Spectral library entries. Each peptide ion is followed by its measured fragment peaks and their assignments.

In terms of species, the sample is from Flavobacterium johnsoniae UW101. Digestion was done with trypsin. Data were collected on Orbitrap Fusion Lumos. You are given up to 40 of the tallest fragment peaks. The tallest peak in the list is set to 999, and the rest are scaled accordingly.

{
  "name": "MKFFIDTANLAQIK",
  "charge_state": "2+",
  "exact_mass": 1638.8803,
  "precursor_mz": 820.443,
  "mz_values": [147.112, 200.102, 215.120, 228.133, 231.148, 243.115, 258.159, 260.141, 260.196, 267.148, 286.154, 295.143, 299.171, 304.164, 313.186, 370.243, 371.227, 388.254, 389.199, 402.160, 407.209, 423.238, 451.232, 459.291, 515.243, 536.321, 554.277, 564.317, 569.255, 572.374, 586.281, 686.416, 714.338, 757.453, 827.422, 858.500, 973.526, 1086.609, 1233.676, 1380.740],
  "intensity_values": [239, 170, 175, 150, 116, 116, 246, 707, 356, 406, 164, 361, 136, 615, 159, 232, 332, 222, 208, 169, 999, 183, 333, 602, 323, 119, 221, 120, 116, 206, 184, 217, 126, 214, 134, 397, 719, 531, 462, 359],
  "ion": ["y1", "int AQ", "", "int NL", "", "b2-NH3", "", "b2", "y2", "int FF-CO", "", "int FF", "int ANL", "", "int LAQ", "y3-H2O", "y3-NH3", "y3", "b3-H2O", "int DTAN", "b3", "int KFF", "", "y4", "", "int KFFI", "b4", "", "", "y5", "", "y6", "", "y7", "", "y8", "y9", "y10", "y11", "y12"]
}
Conf.: 99%

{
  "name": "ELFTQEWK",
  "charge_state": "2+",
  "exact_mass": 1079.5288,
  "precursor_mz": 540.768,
  "mz_values": [110.070, 120.080, 129.101, 130.085, 136.075, 141.065, 147.112, 159.091, 176.106, 197.127, 215.138, 221.127, 225.122, 230.112, 231.112, 240.096, 243.133, 249.122, 258.107, 288.170, 294.180, 316.165, 333.191, 359.154, 372.190, 444.222, 455.227, 462.232, 473.238, 506.222, 545.235, 572.279, 573.264, 583.283, 590.289, 673.325, 691.336, 701.320, 820.393, 838.404],
  "intensity_values": [58, 999, 171, 106, 93, 48, 219, 75, 53, 391, 801, 139, 109, 135, 78, 37, 140, 101, 102, 39, 43, 48, 474, 113, 47, 209, 48, 170, 56, 83, 48, 102, 211, 36, 215, 53, 627, 61, 78, 520],
  "ion": ["", "immonium F", "y1-H2O", "y1-NH3", "", "", "y1", "immonium W", "", "", "a2", "int FT-CO", "b2-H2O", "int TQ", "int FT-H2O", "int QE-H2O", "b2", "int FT", "int QE", "", "", "y2-NH3", "y2", "int TQE", "b3-H2O", "y3-H2O", "", "y3", "b4-H2O", "int FTQE", "int TQEW", "y4-H2O", "y4-NH3", "", "y4", "y5-H2O", "y5", "", "y6-H2O", "y6"]
}
Conf.: 99%

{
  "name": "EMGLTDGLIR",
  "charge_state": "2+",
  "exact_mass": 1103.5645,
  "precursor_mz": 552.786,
  "mz_values": [110.070, 120.080, 129.101, 130.085, 136.075, 143.117, 147.112, 167.080, 171.111, 175.118, 178.219, 185.091, 191.117, 195.112, 199.071, 215.138, 219.112, 226.118, 233.094, 243.079, 243.133, 244.289, 245.095, 261.090, 261.154, 266.260, 271.176, 280.657, 314.097, 318.110, 363.085, 390.517, 413.236, 458.306, 573.333, 674.379, 787.462, 844.484, 862.474, 863.459],
  "intensity_values": [117, 285, 252, 68, 160, 119, 169, 265, 74, 281, 73, 351, 91, 99, 71, 132, 100, 88, 237, 199, 104, 72, 84, 84, 114, 66, 109, 68, 85, 73, 67, 68, 67, 541, 394, 999, 96, 705, 101, 82],
  "ion": ["", "", "", "", "", "int GL-CO", "", "", "int GL", "y1", "", "", "", "", "", "int LT", "", "", "a2", "b2-H2O", "", "", "", "b2", "", "", "y2-NH3", "", "", "b3", "", "", "", "y4", "y5", "y6", "y7", "y8", "", ""]
}
Conf.: 99%

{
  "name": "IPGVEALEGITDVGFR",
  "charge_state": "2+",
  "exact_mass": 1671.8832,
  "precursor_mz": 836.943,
  "mz_values": [155.081, 175.118, 183.148, 184.445, 225.724, 226.154, 235.117, 246.155, 254.149, 268.164, 334.812, 339.237, 355.298, 364.159, 378.233, 383.191, 426.234, 454.228, 478.275, 533.213, 593.306, 595.488, 600.317, 606.295, 616.270, 708.374, 819.407, 864.455, 993.497, 1106.574, 1120.358, 1134.816, 1177.614, 1306.655, 1462.746],
  "intensity_values": [275, 154, 114, 91, 84, 174, 114, 999, 293, 153, 81, 105, 92, 106, 97, 270, 116, 222, 529, 108, 111, 96, 279, 104, 94, 629, 469, 355, 397, 360, 103, 103, 477, 310, 300],
  "ion": ["", "y1", "a2", "", "", "", "", "", "int PGV", "b3", "", "", "", "", "", "int PGVE", "", "int PGVEA", "y4", "", "y5", "", "", "", "", "", "", "y8", "y9", "y10", "", "", "y11", "y12", "y14"]
}
Conf.: 99%